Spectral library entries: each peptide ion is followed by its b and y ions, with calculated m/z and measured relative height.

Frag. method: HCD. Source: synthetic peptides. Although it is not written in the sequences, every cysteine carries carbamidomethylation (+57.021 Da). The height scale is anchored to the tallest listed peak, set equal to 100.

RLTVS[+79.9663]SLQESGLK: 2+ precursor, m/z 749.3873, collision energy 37
147.113 100 y1
260.197 34 y2
270.192 10 b2
317.218 28 y3
371.240 8 b3
404.250 56 y4
533.293 26 y5
661.352 6 y6
837.423 8 b7

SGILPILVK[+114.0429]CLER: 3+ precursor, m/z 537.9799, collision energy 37
145.061 9 b2
175.119 17 y1
258.145 52 b3
304.162 9 y2
371.229 5 b4
410.211 5 y5²⁺
417.246 9 y3
459.745 7 y6²⁺
468.282 5 b5
516.287 9 y7²⁺
572.829 3 y8²⁺
577.276 39 y4
581.366 4 b6
621.355 27 y9²⁺
677.897 3 y10²⁺
819.414 63 y5
918.483 61 y6
1031.567 100 y7
1144.651 23 y8
1241.703 12 y9

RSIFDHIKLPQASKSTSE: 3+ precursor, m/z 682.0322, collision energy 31
148.060 17 y1
235.092 12 y2
336.140 3 y3
378.693 51 b6²⁺
423.172 1 y4
435.235 20 b7²⁺
467.727 33 y9²⁺
499.283 51 b8²⁺
524.269 6 y10²⁺
551.267 6 y5
555.825 100 b9²⁺
588.317 9 y11²⁺
604.351 10 b10²⁺
619.320 36 b5
638.299 7 y6
644.859 1 y12²⁺
668.380 4 b11²⁺
709.336 12 y7
713.388 6 y13²⁺
747.415 4 b13²⁺
756.379 29 b6
811.462 6 b14²⁺
837.395 3 y8
854.978 1 b15²⁺
869.463 19 b7
905.502 1 b16²⁺
934.448 55 y9
997.558 4 b8
1047.532 10 y10
1110.642 7 b9
1175.627 6 y11

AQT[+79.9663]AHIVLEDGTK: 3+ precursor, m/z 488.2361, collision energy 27
147.113 21 y1
200.103 27 b2
248.160 4 y2
295.110 9 b5²⁺
305.182 33 y3
331.671 5 y6²⁺
351.652 12 b6²⁺
381.117 6 b3
381.206 5 y7²⁺
401.186 8 b7²⁺
420.209 23 y4
506.277 26 y9²⁺
522.250 3 b9²⁺
541.796 26 y10²⁺
549.251 38 y5
589.213 41 b5
632.303 22 y11²⁺
662.336 100 y6
696.332 9 y12²⁺
702.297 16 b6
761.404 71 y7
801.365 6 b7
874.488 28 y8